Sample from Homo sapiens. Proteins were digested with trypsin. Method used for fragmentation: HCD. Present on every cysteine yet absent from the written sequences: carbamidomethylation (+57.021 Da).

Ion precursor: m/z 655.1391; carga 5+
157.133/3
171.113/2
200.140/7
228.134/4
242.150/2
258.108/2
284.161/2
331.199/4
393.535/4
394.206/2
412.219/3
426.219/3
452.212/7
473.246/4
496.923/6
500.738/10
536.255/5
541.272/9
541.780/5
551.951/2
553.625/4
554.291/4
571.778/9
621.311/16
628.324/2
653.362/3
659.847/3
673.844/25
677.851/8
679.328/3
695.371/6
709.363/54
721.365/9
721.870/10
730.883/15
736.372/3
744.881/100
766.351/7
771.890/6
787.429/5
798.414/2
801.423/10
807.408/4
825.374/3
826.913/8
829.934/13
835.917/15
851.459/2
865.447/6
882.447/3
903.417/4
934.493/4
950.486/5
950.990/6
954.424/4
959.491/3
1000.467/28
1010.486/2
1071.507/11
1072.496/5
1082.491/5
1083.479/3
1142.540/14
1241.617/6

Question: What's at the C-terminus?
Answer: Lysine (K)

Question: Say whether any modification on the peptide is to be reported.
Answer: Modifications to report: none.

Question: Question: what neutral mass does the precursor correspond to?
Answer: By the relation M = (m/z − 1.00728) × 5, M is 3270.659 Da.

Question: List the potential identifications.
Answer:
* RPGNEERELPPAAAIGATSLVAAPHSSSSSPSK | very high, 99%

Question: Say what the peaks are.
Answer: 171.113: int. IG; 242.150: int. AIG; 331.199: y3; 393.535: b10+++; 452.212: y9++; 473.246: b13+++; 496.923: b14+++; 500.738: y10++; 536.255: y11++; 541.272: b9++; 553.625: b16+++; 571.778: y12++; 621.311: y13++; 673.844: b12++; 677.851: y14++; 679.328: y7; 709.363: b13++; 721.365: y15++; 721.870: y15++ 13C; 736.372: b14-NH3++; 744.881: b14++; 766.351: y8; 771.890: y16++; 801.423: b15++; 807.408: y17++; 826.913: y18-H2O++; 829.934: b16++; 835.917: y18++; 865.447: b17++; 903.417: y9; 950.486: b19-H2O++; 950.990: b19-H2O++ 13C; 959.491: b19++; 1000.467: y10; 1071.507: y11; 1142.540: y12; 1241.617: y13

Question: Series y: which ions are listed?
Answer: y3, y7, y8, y9, y10, y11, y12, y13, y14, y15, y16, y17 and y18.

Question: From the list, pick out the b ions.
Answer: b9, b10, b12, b13, b14, b15, b16, b17 and b19.

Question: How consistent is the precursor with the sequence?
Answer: A theoretical m/z of 655.1391 puts the error at 0.0 ppm.